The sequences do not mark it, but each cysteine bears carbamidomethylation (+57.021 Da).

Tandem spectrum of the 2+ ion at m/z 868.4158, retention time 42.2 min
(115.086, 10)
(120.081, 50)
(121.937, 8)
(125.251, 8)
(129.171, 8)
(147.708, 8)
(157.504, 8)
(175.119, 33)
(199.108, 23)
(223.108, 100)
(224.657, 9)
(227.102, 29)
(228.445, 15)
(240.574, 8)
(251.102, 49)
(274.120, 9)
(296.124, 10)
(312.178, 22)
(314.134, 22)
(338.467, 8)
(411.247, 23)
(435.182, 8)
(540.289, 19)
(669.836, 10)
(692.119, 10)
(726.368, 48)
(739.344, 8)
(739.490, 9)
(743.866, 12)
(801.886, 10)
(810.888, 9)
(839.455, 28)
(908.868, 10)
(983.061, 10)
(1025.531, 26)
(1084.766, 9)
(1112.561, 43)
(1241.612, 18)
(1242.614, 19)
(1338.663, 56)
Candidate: SYFPESWLWEVHR
Confidence in the match: 99%
Modified residues: none | Calculated monoisotopic mass: 1734.8154 Da | Precursor error: +0.9 ppm | Backbone bonds with an ion: 11 of 12 | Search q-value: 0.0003 | Residues whose order the peaks leave open: S1-Y2
Labelled peaks: 175.119 y1+ | 312.178 y2+ | 411.247 y3+ | 540.289 y4+ | 726.368 y5+ | 839.455 y6+ | 1025.531 y7+ | 1112.561 y8+ | 1241.612 y9+ | 1338.663 y10+ | 669.836 y10++ | 251.102 b2+ | 223.108 a2+ | 199.108 PE-CO internal | 227.102 PE internal | 274.120 SW internal | 296.124 PES-H2O internal | 314.134 PES internal | 120.081 immonium F | 1242.614 y9+ iso1

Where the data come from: The proteins underwent trypsin digestion. The instrument was Q Exactive.